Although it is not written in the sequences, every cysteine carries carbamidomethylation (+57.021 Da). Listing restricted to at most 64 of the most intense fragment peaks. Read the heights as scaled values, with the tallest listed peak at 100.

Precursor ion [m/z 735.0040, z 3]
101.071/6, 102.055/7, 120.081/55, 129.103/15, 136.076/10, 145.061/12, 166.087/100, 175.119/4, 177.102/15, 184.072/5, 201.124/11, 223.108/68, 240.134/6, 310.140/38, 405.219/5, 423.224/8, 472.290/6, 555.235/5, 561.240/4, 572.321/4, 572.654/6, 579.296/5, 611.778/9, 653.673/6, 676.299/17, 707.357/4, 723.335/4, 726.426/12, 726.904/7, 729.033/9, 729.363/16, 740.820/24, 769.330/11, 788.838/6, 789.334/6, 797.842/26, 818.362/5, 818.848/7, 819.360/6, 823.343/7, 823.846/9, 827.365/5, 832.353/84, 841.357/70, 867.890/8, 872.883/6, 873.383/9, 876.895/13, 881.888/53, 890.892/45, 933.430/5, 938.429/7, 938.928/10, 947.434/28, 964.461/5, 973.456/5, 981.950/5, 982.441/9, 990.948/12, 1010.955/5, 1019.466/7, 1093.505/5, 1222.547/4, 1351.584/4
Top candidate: KQGQHQQEEEEEGGSVLSGF
Chance of being right: 99%
Calculated mass: 2201.9825 Da
Precursor mass error: +3.5 ppm
Intensity explained: 78%
Backbone bonds with an ion: 14 of 19
Measured neutral mass: 2201.990 Da
Peptide ends: one end was not made by the enzyme
Fragment ions: {"101.071": "immonium Q", "102.055": "immonium E", "120.081": "b2-H2O^2+", "145.061": "internal GS", "166.087": "y1", "201.124": "internal LS", "223.108": "y2", "240.134": "b2-NH3", "310.140": "y3", "423.224": "y4", "579.296": "b5", "611.778": "b10^2+", "676.299": "b11^2+", "707.357": "b6", "740.820": "b12^2+", "769.330": "b13^2+", "788.838": "b14-H2O^2+", "789.334": "b14-NH3^2+", "797.842": "b14^2+", "832.353": "b15-H2O^2+", "841.357": "b15^2+", "881.888": "b16-H2O^2+", "890.892": "b16^2+", "938.429": "b17-H2O^2+", "938.928": "b17-NH3^2+", "947.434": "b17^2+", "964.461": "b8", "981.950": "b18-H2O^2+", "982.441": "b18-NH3^2+", "990.948": "b18^2+", "1010.955": "b19-NH3^2+", "1019.466": "b19^2+", "1093.505": "b9", "1222.547": "b10", "1351.584": "b11"}

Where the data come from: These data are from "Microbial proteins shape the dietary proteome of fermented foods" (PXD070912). Sample details: material: tempeh; extract: SDS lysate, S-Trap tryptic peptides. Enzyme used for proteolysis: trypsin. Spectra were acquired by HCD fragmentation; the instrument was Orbitrap Exploris 480.